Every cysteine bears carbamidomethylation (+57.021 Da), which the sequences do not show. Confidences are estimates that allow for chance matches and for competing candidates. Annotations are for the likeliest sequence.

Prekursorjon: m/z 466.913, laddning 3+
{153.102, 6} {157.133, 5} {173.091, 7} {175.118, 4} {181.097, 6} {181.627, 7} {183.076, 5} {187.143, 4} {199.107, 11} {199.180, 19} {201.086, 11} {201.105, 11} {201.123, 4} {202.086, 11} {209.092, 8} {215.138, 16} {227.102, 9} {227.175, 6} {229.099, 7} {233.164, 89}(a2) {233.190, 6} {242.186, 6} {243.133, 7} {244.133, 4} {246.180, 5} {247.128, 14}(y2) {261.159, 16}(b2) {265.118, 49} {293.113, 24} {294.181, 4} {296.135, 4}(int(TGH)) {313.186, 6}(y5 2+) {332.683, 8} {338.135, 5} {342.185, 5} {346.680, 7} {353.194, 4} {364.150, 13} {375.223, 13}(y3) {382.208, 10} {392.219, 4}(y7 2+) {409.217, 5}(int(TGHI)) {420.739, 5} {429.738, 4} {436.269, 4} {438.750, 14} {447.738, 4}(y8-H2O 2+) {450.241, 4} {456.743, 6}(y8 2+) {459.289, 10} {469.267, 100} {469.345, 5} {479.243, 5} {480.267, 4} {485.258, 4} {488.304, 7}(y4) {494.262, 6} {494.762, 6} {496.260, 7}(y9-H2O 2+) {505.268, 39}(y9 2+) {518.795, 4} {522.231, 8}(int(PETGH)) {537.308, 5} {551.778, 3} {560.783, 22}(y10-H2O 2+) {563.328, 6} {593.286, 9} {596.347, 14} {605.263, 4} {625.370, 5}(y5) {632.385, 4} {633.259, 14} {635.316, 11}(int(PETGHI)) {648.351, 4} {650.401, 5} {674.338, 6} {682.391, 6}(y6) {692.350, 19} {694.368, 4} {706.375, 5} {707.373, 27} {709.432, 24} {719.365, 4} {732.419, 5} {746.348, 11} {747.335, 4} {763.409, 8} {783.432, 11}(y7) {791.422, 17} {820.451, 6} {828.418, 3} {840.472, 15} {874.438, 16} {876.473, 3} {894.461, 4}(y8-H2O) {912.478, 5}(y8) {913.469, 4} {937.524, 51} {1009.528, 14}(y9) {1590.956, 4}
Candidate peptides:
* FLEPETGHIKID (0.99)
Modifications: none; Chemical formula: C64H99N15O20; Calculated mass: 1397.7191 Da; Share of listed intensity explained: 27%; Cleavages seen: 9 of 11; Protein match: ATP-dependent bile acid permease (YBT1, P32386); Species: Saccharomyces cerevisiae; Termini: one end was not made by the enzyme

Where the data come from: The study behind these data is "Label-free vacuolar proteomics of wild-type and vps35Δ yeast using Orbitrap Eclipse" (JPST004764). Material from Saccharomyces cerevisiae was analysed. The sample: strain: BY4741; material: isolated vacuoles; genotype: vps35 deletion; time: stationary phase. Proteins were subjected to digestion with trypsin. Fragment spectra were generated by HCD and measured on Orbitrap Eclipse.